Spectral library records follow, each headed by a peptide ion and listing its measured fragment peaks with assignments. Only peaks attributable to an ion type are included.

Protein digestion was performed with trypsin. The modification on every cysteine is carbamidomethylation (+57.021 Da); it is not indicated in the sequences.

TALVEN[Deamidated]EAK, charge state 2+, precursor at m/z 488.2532
129.101 51 y1-H2O+
145.097 277 a2+
147.110 63 y1+
173.091 306 b2+
185.163 96 internal-LV-CO
201.124 93 y2-NH3+
213.158 58 internal-LV
218.150 124 y2+
268.164 40 b3-H2O+
286.177 188 b3+
329.188 46 y3-H2O+
347.197 43 y3+
462.224 132 y4+
573.245 40 y5-H2O+
591.264 465 y5+
690.334 779 y6+
803.413 999 y7+
874.443 88 y8+
Match confidence: very high

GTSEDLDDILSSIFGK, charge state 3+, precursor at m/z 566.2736
435.219 25 internal-SSIF
464.287 79 y4+
490.177 77 b5+
551.316 185 y5+
585.243 73 b6-H2O+
603.258 55 b6+
620.328 40 y6-H2O+
638.346 999 y6+
700.281 44 b7-H2O+
718.296 51 b7+
733.414 60 y7-H2O+
751.429 735 y7+
815.297 89 b8-H2O+
833.312 403 b8+
864.523 38 y8+
928.385 69 b9-H2O+
946.390 85 b9+
979.556 32 y9+
1094.565 31 y10+
Match confidence: high